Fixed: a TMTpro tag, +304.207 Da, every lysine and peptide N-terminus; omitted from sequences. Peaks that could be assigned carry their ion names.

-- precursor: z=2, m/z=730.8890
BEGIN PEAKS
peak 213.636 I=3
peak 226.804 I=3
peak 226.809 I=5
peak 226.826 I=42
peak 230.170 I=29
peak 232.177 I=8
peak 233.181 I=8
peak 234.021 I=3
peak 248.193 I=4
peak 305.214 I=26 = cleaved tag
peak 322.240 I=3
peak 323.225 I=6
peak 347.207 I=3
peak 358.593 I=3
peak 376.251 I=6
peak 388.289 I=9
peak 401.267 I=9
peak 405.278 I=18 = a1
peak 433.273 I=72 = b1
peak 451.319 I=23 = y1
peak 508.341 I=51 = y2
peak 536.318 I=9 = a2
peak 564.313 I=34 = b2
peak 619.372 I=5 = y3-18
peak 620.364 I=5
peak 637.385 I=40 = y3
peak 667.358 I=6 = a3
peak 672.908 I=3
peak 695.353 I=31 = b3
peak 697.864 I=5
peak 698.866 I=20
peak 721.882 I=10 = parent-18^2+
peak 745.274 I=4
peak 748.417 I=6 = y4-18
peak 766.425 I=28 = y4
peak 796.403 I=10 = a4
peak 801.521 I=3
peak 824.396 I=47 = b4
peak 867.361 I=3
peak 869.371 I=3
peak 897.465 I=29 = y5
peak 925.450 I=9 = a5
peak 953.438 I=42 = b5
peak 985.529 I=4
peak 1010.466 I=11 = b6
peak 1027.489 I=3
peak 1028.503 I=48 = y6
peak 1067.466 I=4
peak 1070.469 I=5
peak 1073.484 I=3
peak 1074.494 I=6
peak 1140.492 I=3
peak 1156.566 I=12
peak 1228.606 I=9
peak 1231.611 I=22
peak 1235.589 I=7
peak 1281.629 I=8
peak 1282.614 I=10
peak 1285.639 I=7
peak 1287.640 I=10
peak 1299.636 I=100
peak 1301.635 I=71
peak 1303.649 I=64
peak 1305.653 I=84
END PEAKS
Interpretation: QMMEEGK
Estimated probability: 99%
Alternative assignments: none
Mods: only the fixed ones | Molecular formula: C49[13C]14H107N11[15N]4O19S2 | Monoisotopic mass: 1459.7660 Da | Backbone bonds with an ion: 6 of 6 | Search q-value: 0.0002 | Taxon: Bdellovibrio bacteriovorus | Precursor neutral mass: 1459.763 Da

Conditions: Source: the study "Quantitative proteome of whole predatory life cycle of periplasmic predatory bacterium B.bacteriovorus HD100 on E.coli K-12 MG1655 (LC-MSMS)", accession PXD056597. The sample under study is from Bdellovibrio bacteriovorus HD100. Conditions of this sample: strain: HD100 and K-12 MG1655; material: cell pellet; genotype: wild type; medium: Ca/HEPES buffer. Proteins were subjected to digestion with trypsin. Mass spectrometer: Orbitrap Fusion Lumos.